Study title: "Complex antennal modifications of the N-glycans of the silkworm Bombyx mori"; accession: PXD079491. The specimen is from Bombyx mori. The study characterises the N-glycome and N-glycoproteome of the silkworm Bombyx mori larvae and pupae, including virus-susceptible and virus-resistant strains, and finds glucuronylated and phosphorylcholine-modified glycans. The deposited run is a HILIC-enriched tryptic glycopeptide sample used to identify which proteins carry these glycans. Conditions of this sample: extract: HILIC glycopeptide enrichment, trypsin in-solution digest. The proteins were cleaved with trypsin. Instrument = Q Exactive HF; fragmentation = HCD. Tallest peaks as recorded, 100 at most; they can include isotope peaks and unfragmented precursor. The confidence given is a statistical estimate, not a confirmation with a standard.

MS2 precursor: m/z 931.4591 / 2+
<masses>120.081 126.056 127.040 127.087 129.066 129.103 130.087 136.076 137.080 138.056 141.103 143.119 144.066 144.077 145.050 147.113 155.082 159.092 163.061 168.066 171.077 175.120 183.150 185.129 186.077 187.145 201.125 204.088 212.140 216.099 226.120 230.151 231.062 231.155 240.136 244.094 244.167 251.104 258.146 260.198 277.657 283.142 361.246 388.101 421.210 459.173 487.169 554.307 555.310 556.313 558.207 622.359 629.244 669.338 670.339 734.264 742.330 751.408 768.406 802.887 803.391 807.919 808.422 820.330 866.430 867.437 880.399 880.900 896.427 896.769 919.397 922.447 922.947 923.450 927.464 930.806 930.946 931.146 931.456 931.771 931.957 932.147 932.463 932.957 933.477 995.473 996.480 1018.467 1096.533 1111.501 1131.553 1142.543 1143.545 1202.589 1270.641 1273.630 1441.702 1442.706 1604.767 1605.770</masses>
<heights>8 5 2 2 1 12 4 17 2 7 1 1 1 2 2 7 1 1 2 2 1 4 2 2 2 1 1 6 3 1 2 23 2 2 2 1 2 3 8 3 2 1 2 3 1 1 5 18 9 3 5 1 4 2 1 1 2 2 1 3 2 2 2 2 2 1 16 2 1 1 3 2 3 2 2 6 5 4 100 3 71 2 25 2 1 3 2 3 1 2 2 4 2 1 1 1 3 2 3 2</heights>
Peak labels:
147.113  y1
260.198  y2
361.246  y3
622.359  y5
751.408  y6
866.430  y7
995.473  y8
1142.543  y9
1270.641  y10
1441.702  y12
1604.767  y13
802.887  y13++
258.146  b2
421.210  b3
1111.501  b9
129.103  y1-H2O
130.087  y1-NH3
240.136  b2-H2O
742.330  b12-H2O++
230.151  a2
922.447  parent-H2O++
922.947  parent-NH3++
931.456  parent++
120.081  F immonium
136.076  Y immonium
137.080  Y immonium isotope
231.155  a2 isotope
803.391  y13++ isotope
867.437  y7 isotope
923.450  parent-NH3++ isotope
931.957  parent++ isotope
932.463  parent++ 2nd isotope
932.957  parent++ 3rd isotope
996.480  y8 isotope
1143.545  y9 isotope
1442.706  y12 isotope
1605.770  y13 isotope
Assignment: [+57.0215]-SIYGNKFEDENFTLK (confidence 70%)
Measured neutral mass: 1860.904 Da